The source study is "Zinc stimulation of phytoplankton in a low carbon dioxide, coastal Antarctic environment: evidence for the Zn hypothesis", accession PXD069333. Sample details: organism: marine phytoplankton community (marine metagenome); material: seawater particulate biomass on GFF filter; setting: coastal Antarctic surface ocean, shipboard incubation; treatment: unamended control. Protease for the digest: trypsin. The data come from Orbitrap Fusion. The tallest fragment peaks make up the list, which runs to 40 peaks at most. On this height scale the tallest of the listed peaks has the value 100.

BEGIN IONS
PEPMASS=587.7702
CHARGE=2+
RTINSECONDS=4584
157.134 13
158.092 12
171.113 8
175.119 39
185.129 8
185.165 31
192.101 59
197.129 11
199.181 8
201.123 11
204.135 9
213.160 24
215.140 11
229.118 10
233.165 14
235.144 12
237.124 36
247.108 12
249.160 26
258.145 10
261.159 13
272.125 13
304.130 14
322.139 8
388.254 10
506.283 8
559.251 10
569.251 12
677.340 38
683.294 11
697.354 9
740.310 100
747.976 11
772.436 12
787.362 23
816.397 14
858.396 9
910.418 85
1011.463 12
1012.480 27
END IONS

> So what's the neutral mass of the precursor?
The calculation (m/z − 1.00728) × 2 returns 1173.526 Da.

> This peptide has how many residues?
Residue count: 10.

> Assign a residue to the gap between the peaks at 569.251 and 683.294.
Peak-to-peak difference 114.043; matches asparagine (N), residue mass 114.043.

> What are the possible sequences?
1. YTGIGNC[Carbamidomethyl]FSR | 99%

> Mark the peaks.
175.119 [y1], 569.251 [y4], 683.294 [y5], 740.310 [y6], 910.418 [y8], 1011.463 [y9], 322.139 [b3], 158.092 [y1-17], 247.108 [b2-18], 304.130 [b3-18], 237.124 [a2], 171.113 [int(GI)]

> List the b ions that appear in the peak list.
b3.

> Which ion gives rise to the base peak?
mz=740.310; ion=y6; description=the last 6 residues (GNCFSR), charge 1+